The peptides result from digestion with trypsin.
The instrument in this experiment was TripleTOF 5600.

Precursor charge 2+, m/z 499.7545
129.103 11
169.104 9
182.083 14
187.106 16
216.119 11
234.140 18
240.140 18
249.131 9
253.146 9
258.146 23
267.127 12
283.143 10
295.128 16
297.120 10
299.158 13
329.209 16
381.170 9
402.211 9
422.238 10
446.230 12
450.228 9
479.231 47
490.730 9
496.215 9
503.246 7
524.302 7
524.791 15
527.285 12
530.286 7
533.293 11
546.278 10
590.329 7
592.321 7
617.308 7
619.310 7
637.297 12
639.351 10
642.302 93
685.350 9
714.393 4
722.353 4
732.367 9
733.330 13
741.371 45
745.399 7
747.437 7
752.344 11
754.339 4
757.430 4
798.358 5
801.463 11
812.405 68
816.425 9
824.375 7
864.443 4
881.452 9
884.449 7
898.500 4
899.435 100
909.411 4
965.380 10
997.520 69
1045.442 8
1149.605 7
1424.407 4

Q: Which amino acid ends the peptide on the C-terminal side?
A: K (lysine).

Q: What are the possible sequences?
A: VSAVYGGMSK [near certain]

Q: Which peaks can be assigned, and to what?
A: y(1)-H2O (129.103), b(2) (187.106), b(3)-H2O (240.140), b(3) (258.146), y(9)++ (450.228), y(5) (479.231), y(6) (642.302), y(7) (741.371), y(8) (812.405), y(9) (899.435)

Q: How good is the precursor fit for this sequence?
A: With a calculated m/z of 499.7524, the error comes to +4.2 ppm.

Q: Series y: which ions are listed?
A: y5, y6, y7, y8 and y9.

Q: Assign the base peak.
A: That peak, m/z 899.435, is y(9): the last 9 residues (SAVYGGMSK), charge 1+.

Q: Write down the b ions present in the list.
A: b2 and b3.